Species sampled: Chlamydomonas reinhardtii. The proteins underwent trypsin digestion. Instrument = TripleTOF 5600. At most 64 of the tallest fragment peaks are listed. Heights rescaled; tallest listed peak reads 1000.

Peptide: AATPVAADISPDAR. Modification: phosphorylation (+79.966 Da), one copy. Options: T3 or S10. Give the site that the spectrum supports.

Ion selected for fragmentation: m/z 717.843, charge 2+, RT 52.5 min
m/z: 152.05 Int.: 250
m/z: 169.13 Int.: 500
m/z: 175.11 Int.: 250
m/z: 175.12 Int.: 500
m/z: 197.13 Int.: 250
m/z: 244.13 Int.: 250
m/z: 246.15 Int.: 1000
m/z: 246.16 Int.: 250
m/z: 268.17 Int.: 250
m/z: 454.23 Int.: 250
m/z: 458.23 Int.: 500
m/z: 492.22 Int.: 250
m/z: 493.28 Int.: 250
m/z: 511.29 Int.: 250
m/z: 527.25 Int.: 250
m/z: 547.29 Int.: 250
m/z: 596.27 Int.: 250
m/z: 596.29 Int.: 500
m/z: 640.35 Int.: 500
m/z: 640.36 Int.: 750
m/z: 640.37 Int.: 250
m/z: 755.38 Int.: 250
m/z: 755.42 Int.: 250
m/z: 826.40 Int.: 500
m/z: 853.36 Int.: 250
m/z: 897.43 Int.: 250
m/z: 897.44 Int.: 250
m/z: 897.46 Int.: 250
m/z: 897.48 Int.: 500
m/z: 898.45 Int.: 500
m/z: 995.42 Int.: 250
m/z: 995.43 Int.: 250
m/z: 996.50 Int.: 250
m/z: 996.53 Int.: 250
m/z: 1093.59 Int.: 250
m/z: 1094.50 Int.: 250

On the basis of b3+ at 244.13, b6+ at 511.29 and y11++ at 596.27, the site that fits is S10, not T3. The modified residue is S10: AATPVAADIS[Phospho]PDAR.

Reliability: 99%
Matched peaks:
m/z 175.12: y1+
m/z 246.15: y2+
m/z 458.23: y4+
m/z 853.36: y7+
m/z 995.42: y9+
m/z 1094.50: y10+
m/z 596.27: y11++
m/z 244.13: b3+
m/z 511.29: b6+
m/z 527.25: y5-H3PO4+
m/z 640.35: y6-H3PO4+
m/z 755.38: y7-H3PO4+
m/z 826.40: y8-H3PO4+
m/z 897.44: y9-H3PO4+
m/z 996.50: y10-H3PO4+
m/z 547.29: y11-H3PO4++
m/z 493.28: b6-H2O+
m/z 197.13: int PV
m/z 268.17: int PVA
m/z 454.23: int PVAAD